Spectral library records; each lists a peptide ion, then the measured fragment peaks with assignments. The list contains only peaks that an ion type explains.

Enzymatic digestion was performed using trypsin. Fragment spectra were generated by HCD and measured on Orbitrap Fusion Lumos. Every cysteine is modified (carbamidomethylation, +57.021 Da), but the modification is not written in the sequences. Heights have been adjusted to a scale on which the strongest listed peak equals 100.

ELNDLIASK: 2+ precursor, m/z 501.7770
84.045  16 <imm(E-H2O)>
84.081  16 <imm(K-NH3)>
86.097  100 <imm(L/I)>
87.056  12 <imm(N)>
102.056  11 <a1>
129.103  41 <y1-H2O>
130.087  11 <y1-NH3>
147.114  25 <y1>
199.181  23 <int LI-CO>
201.124  8 <y4-NH3(2+)>
215.140  68 <a2>
225.124  13 <b2-H2O>
227.176  12 <int LI>
230.078  11 <int ND>
234.146  34 <y2>
243.135  9 <b2>
305.183  74 <y3>
339.168  16 <b3-H2O>
343.163  11 <int LND>
418.268  36 <y4>
454.196  42 <b4-H2O>
531.352  20 <y5>
567.280  9 <b5-H2O>
646.380  23 <y6>
760.422  41 <y7>
Est. probability: 99%

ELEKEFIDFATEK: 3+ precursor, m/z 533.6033
102.055  8 <a1>
120.081  77 <imm(F)>
129.103  26 <y1-H2O>
147.113  11 <y1>
215.140  22 <a2>
225.124  7 <b2-H2O>
229.119  8 <int ID>
235.108  17 <int DF-CO>
249.124  9 <int EF-CO>
258.146  13 <y2-H2O>
263.103  6 <int DF>
276.156  11 <y2>
277.119  10 <int EF>
298.159  6 <y5(2+)>
377.204  26 <y3>
405.215  6 <int KEF>
430.231  8 <y4-H2O>
448.242  39 <y4>
482.263  7 <b4-H2O>
577.301  5 <y5-H2O>
595.310  43 <y5>
611.306  32 <b5-H2O>
614.317  5 <y10(2+)>
669.834  5 <y11-H2O(2+)>
692.327  10 <y6-H2O>
710.337  100 <y6>
758.374  69 <b6-H2O>
776.385  12 <b6>
823.421  12 <y7>
986.485  12 <b8-H2O>
Est. probability: 99%

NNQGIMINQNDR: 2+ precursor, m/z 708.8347
101.071  18 <imm(Q)>
175.120  41 <y1>
212.067  21 <b2-NH3>
229.094  29 <b2>
243.110  11 <int NQ>
340.127  21 <b3-NH3>
357.153  20 <b3>
397.148  22 <b4-NH3>
414.175  26 <b4>
532.250  11 <y4>
646.293  62 <y5>
759.377  44 <y6>
890.417  100 <y7>
1003.501  18 <y8>
1060.523  65 <y9>
Est. probability: 99%